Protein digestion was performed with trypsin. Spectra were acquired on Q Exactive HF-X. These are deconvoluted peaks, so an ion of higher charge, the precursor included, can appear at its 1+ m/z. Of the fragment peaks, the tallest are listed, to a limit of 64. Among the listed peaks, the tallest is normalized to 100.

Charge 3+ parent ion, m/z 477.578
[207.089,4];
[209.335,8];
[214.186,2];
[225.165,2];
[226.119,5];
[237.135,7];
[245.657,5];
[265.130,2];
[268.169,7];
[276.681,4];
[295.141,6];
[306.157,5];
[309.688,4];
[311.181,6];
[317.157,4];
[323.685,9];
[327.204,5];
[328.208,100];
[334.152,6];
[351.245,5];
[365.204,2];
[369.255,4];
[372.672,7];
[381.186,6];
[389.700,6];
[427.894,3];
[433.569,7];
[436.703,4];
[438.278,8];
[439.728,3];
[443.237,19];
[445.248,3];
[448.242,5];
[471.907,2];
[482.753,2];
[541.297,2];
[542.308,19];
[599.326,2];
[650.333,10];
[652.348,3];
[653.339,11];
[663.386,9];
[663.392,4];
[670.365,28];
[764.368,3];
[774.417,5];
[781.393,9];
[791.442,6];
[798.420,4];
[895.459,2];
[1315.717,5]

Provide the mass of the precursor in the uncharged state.
The value is 1429.712 Da, the product of (m/z − 1.00728) and 3.

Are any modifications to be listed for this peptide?
Yes. What should be reported: a SILAC label on K1, phosphorylation on S4 and a heavy SILAC label on R11.

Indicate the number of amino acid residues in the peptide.
Number of residues: 11.

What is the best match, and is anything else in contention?
* K(+4.03)VHS(+79.97)PQQVDFR(+6.02) (very strong, 99%)

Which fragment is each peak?
328.208 is y2, 670.365 is y5, 443.237 is y3, 542.308 is y4, 653.339 is y5-NH3, 781.393 is y6-NH3, 663.386 is b6-H3PO4, 438.278 is b4-H3PO4, 268.169 is b5-H3PO4^2, 372.672 is b6-NH3^2, 237.135 is internal VH, 381.186 is b6^2, 791.442 is b7-H3PO4, 311.181 is y2-NH3, 351.245 is b3-H2O, 448.242 is y7^2, 226.119 is internal PQ, 369.255 is b3, 317.157 is b5^2, 798.420 is y6, 436.703 is b7-NH3^2, 652.348 is y5-H2O, 439.728 is y7-NH3^2, 482.753 is y8-H3PO4^2, 471.907 is prec-NH3^3, 214.186 is b2-H2O

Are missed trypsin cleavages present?
No site was missed.

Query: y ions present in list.
y2, y3, y4, y5, y6 and y7.

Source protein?
Myosin light chain kinase, smooth muscle (MYLK, Q15746), residues 944 to 954.

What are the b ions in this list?
b3, b5 and b6.